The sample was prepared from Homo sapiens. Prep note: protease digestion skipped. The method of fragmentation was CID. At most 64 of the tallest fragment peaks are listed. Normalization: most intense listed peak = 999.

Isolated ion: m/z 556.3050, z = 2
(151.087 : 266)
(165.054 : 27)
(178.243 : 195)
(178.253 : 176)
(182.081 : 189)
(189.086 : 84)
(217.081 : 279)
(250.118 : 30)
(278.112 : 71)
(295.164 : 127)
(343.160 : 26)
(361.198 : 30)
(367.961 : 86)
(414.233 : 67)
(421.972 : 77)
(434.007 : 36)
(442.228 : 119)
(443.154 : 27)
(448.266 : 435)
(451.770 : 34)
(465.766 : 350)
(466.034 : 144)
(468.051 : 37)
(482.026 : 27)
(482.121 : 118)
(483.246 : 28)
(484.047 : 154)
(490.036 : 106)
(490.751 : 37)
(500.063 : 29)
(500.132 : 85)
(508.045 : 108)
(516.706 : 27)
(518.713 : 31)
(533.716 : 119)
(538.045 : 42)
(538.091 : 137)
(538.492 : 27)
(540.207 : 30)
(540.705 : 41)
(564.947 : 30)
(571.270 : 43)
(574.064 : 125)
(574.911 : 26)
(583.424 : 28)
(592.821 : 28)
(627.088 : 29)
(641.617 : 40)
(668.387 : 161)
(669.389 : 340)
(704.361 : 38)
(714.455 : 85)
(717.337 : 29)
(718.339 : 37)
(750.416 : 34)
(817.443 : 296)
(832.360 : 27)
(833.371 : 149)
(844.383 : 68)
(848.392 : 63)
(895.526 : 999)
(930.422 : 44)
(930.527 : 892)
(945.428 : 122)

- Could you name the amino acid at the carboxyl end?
  Residue: tyrosine (Y).

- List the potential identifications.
  #1 SEPKVYLLY (very high, 99%)

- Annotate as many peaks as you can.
  y1	182.081
y2	295.164
y7	895.526
y7^2	448.266
b2	217.081
b4	442.228
b6	704.361
b7	817.443
b8	930.527
b8^2	465.766
a2	189.086
a4	414.233
internal PKVYLL	714.455

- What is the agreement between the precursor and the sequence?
  Calculated m/z 556.3053 implies an error of -0.6 ppm.

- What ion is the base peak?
  Identity of m/z 895.526: y7 - the last 7 residues (PKVYLLY), charge 1+.

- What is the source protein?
  Ubiquitin thioesterase OTUB1 (OTUB1, Q96FW1), residues 253 to 261.